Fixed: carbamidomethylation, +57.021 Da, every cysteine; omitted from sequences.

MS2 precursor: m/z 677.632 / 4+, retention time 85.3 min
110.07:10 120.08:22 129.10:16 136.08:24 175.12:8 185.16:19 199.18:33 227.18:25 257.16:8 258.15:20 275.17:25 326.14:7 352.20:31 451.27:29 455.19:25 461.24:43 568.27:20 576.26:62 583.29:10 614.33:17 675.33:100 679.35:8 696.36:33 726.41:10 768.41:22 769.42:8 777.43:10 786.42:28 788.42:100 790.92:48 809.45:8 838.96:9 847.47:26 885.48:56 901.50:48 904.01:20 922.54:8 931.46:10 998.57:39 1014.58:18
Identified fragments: 110.07 is Imm-H, 129.10 is y1-H2O, 136.08 is Imm-Y, 199.18 is LL-CO internal, 227.18 is LL internal, 257.16 is y2-H2O, 258.15 is y2-NH3, 275.17 is y2, 326.14 is PNN internal, 352.20 is b3, 451.27 is b4, 455.19 is PNNE internal, 461.24 is y4, 568.27 is PNNEL internal, 576.26 is y5, 614.33 is b5, 675.33 is y6, 726.41 is b13^2, 768.41 is b7-H2O, 786.42 is b7, 788.42 is y7, 790.92 is b14^2, 838.96 is b15-NH3^2, 847.47 is b15^2, 885.48 is b8, 901.50 is y8, 904.01 is b16^2, 998.57 is b9, 1014.58 is y9
Suggested sequence: LTHVYTAVLKPNNELLILVDGEQK
Assignment confidence: high, 99%
PTMs: none
Theoretical neutral mass: 2706.4956 Da
Matched intensity: 86%
Source protein: Calnexin homolog (LOC101247033, A0A3Q7H039)
Position in protein: 195-218
Order taken from the database: L1-H3, T6-A7, K10-N13, G21-E22, Q23-K24

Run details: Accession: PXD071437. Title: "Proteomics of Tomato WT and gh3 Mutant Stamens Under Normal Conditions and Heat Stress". The sample analysed here came from Solanum lycopersicum. Protease for the digest: trypsin. Recorded on Q Exactive.